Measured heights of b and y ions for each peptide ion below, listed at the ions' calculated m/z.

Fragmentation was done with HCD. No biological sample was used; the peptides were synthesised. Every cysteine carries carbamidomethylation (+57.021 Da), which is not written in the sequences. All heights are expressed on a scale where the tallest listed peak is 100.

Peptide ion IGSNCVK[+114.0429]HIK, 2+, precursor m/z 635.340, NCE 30
147.11 (20.0)(y1)  171.11 (12.0)(b2)  260.20 (15.0)(y2)  397.26 (22.0)(y3)  449.75 (8.0)(y6(2+))  506.77 (20.0)(y7(2+))  550.29 (64.0)(y8(2+))  562.29 (9.0)(b9(2+))
578.80 (100.0)(y9(2+))  639.39 (21.0)(y4)  738.46 (11.0)(y5)  873.42 (7.0)(b7)  898.49 (25.0)(y6)  1010.48 (25.0)(b8)  1012.54 (13.0)(y7)  1099.57 (13.0)(y8)
1156.59 (21.0)(y9)

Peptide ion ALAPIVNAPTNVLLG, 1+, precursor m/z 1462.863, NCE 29
185.13 (3.0)(b2)  256.17 (7.0)(b3)  353.22 (10.0)(b4)  466.30 (14.0)(b5)  565.37 (23.0)(b6)  679.41 (36.0)(b7)  713.42 (94.0)(y7)  750.45 (100.0)(b8)
784.46 (31.0)(y8)  847.50 (4.0)(b9)  898.50 (11.0)(y9)  948.55 (8.0)(b10)  997.57 (7.0)(y10)  1062.59 (15.0)(b11)  1161.66 (56.0)(b12)  1207.70 (25.0)(y12)
1274.75 (26.0)(b13)  1278.74 (6.0)(y13)  1387.83 (16.0)(b14)

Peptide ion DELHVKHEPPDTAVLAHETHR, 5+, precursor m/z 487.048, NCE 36
175.12 (85.0)(y1)  245.08 (29.0)(b2)  312.18 (11.0)(y2)  340.17 (100.0)(y5(2+))  375.69 (53.0)(y6(2+))  413.23 (39.0)(y3)  432.23 (71.0)(y7(2+))  481.76 (61.0)(y8(2+))
494.75 (11.0)(b8(2+))  495.22 (29.0)(b4)  517.28 (21.0)(y9(2+))  542.27 (70.0)(y4)  543.27 (28.0)(b9(2+))  594.29 (17.0)(b5)  649.31 (31.0)(b11(2+))  679.33 (47.0)(y5)
699.84 (10.0)(b12(2+))  750.36 (48.0)(y6)  841.43 (13.0)(b15(2+))  863.45 (18.0)(y7)  962.52 (10.0)(y8)  988.48 (16.0)(b8)

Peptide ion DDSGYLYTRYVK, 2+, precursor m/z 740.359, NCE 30
147.11 (6.1)(y1)  231.06 (100.0)(b2)  318.09 (24.2)(b3)  375.11 (51.5)(b4)  538.18 (45.5)(b5)  553.31 (9.1)(y8(2+))  581.82 (21.2)(y9(2+))  625.33 (90.9)(y10(2+))
651.26 (12.1)(b6)  666.39 (36.4)(y5)  682.85 (21.2)(y11(2+))  829.46 (87.9)(y6)  942.54 (93.9)(y7)  1105.60 (24.2)(y8)  1162.63 (33.3)(y9)  1249.66 (21.2)(y10)

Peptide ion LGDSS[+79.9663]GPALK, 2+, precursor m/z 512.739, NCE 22
147.11 (30.0)(y1)  171.11 (44.0)(b2)  260.20 (10.0)(y2)  286.14 (32.0)(b3)  373.17 (4.0)(b4)  427.69 (12.0)(y8(2+))  456.20 (12.0)(y9(2+))  485.31 (14.0)(y5)
652.31 (13.0)(y6)  739.34 (20.0)(y7)  765.28 (4.0)(b8)  854.37 (51.0)(y8)  878.37 (10.0)(b9)  911.39 (100.0)(y9)

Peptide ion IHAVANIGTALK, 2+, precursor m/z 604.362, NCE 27
147.11 (5.0)(y1)  251.15 (97.0)(b2)  260.20 (4.0)(y2)  322.19 (40.0)(b3)  331.23 (2.0)(y3)  421.26 (13.0)(b4)  432.28 (2.0)(y4)  439.25 (2.0)(b9(2+))
489.30 (7.0)(y5)  492.29 (4.0)(b5)  547.82 (90.0)(y11(2+))  602.39 (3.0)(y6)  606.34 (3.0)(b6)  716.43 (8.0)(y7)  719.42 (3.0)(b7)  787.47 (23.0)(y8)
886.54 (29.0)(y9)  948.53 (3.0)(b10)  957.57 (100.0)(y10)  1061.61 (2.0)(b11)

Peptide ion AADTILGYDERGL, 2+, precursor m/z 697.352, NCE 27
143.08 (6.0)(b2)  189.12 (4.0)(y2)  258.11 (10.0)(b3)  345.22 (3.0)(y3)  359.16 (28.0)(b4)  472.24 (25.0)(b5)  474.27 (14.0)(y4)  585.32 (8.0)(b6)
589.29 (12.0)(y5)  603.29 (2.0)(b11(2+))  626.31 (2.0)(y11(2+))  752.36 (17.0)(y6)  809.38 (100.0)(y7)  922.46 (93.0)(y8)  1035.55 (14.0)(y9)  1136.59 (4.0)(y10)
1251.62 (5.0)(y11)

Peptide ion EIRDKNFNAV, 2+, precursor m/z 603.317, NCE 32
118.09 (27.0)(y1)  189.12 (53.0)(y2)  243.13 (13.0)(b2)  303.17 (16.0)(y3)  321.68 (4.0)(b5(2+))  378.70 (17.0)(b6(2+))  399.24 (28.0)(b3)  450.23 (6.0)(y4)
452.24 (100.0)(b7(2+))  509.26 (59.0)(b8(2+))  514.26 (60.0)(b4)  538.80 (27.0)(y9(2+))  544.78 (78.0)(b9(2+))  642.36 (56.0)(b5)  692.37 (5.0)(y6)  756.40 (73.0)(b6)
807.40 (6.0)(y7)  903.47 (76.0)(b7)  963.50 (8.0)(y8)  1017.51 (38.0)(b8)  1088.55 (4.0)(b9)

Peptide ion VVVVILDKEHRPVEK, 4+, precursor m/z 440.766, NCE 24
147.11 (5.4)(y1)  199.14 (48.9)(b2)  298.21 (3.3)(b3)  383.22 (7.6)(y6(2+))  417.57 (1.1)(y10(3+))  455.26 (17.4)(y11(3+))  472.28 (1.1)(y4)  488.28 (21.7)(y12(3+))
511.79 (7.6)(y8(2+))  521.31 (100.0)(y13(3+))  554.33 (26.1)(y14(3+))  569.30 (13.0)(y9(2+))  625.85 (34.8)(y10(2+))  628.38 (4.3)(y5)  682.39 (96.7)(y11(2+))  731.92 (46.7)(y12(2+))
765.44 (1.1)(y6)  781.46 (3.3)(y13(2+))

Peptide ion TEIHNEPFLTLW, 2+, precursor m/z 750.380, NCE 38
205.10 (65.0)(y1)  231.10 (13.0)(b2)  318.18 (27.0)(y2)  362.67 (3.0)(b6(2+))  411.19 (24.0)(b7(2+))  481.24 (30.0)(b4)  484.73 (4.0)(b8(2+))  541.27 (2.0)(b9(2+))
591.79 (3.0)(b10(2+))  595.28 (34.0)(b5)  724.33 (100.0)(b6)  821.38 (21.0)(b7)  968.45 (51.0)(b8)  1081.53 (12.0)(b9)  1182.58 (4.0)(b10)